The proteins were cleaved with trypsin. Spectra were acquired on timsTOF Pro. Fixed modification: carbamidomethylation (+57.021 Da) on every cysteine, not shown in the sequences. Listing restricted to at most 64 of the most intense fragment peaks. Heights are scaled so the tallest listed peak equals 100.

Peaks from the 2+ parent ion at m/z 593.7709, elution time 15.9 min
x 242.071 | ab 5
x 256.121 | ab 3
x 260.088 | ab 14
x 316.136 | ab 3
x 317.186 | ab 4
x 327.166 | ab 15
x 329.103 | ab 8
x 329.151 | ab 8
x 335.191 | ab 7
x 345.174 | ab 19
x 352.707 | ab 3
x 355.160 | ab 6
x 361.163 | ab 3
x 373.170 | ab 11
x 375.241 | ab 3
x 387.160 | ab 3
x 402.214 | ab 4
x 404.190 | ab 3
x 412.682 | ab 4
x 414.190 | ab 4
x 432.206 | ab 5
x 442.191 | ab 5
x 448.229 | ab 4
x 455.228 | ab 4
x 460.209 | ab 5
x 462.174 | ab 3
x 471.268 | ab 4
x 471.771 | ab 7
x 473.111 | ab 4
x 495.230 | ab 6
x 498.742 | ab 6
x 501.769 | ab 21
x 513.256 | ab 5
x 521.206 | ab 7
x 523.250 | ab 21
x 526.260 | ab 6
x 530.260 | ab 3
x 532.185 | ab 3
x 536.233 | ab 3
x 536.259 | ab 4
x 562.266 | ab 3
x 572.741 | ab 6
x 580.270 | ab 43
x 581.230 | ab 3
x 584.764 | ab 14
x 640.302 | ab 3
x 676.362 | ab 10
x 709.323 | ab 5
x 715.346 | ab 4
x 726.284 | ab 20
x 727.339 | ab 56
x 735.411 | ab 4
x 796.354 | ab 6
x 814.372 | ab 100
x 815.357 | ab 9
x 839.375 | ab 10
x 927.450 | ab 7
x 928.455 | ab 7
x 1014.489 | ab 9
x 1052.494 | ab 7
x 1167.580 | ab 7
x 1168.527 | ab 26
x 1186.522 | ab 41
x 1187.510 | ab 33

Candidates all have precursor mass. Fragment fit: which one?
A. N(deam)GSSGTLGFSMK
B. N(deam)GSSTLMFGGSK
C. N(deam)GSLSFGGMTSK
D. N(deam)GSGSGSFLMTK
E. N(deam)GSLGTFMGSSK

C.

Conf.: almost certain
Peak assignments: 260.088 [b3], 335.191 [y3], 345.174 [a4], 355.160 [b4-H2O], 373.170 [b4], 442.191 [b5-H2O], 455.228 [y9-H2O²⁺], 498.742 [y10-H2O²⁺], 523.250 [y5], 536.259 [y11²⁺], 562.266 [y6-H2O], 580.270 [y6], 584.764 [precursor-H2O²⁺], 709.323 [y7-H2O], 727.339 [y7], 796.354 [y8-H2O], 814.372 [y8], 927.450 [y9], 928.455 [y9+i], 1014.489 [y10]